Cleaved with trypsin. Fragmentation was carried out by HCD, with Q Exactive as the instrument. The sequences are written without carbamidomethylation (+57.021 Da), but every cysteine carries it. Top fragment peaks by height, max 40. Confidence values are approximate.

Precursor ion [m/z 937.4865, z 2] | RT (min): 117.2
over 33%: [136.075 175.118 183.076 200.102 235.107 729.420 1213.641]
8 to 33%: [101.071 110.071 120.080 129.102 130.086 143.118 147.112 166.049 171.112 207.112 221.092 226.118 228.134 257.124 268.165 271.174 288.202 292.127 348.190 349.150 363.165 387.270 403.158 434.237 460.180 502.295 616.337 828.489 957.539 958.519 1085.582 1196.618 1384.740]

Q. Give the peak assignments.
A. 175.118 [y1 +R]; 288.202 [y2 +I]; 387.270 [y3 +V]; 502.295 [y4 +D]; 616.337 [y5 +N]; 729.420 [y6 +I]; 828.489 [y7 +V]; 957.539 [y8 +E]; 1085.582 [y9 +Q]; 1213.641 [y10 +Q]; 200.102 [b2 +AQ]; 363.165 [b3 +Y]; 271.174 [y2-NH3]; 1196.618 [y10-NH3]; 183.076 [b2-NH3]; 403.158 [b4-NH3]; 143.118 [internal-GI-CO]; 171.112 [internal-GI]; 221.092 [internal-YG]; 228.134 [internal-IN]; 257.124 [internal-QQ]; 292.127 [internal-QY]; 349.150 [internal-QYG]; 101.071 [Imm-Q]; 136.075 [Imm-Y]

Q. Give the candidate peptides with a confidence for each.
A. AQYGAGIQQEVINDVIR
Confidence in the match: confident, 99%

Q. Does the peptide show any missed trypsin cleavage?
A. Zero.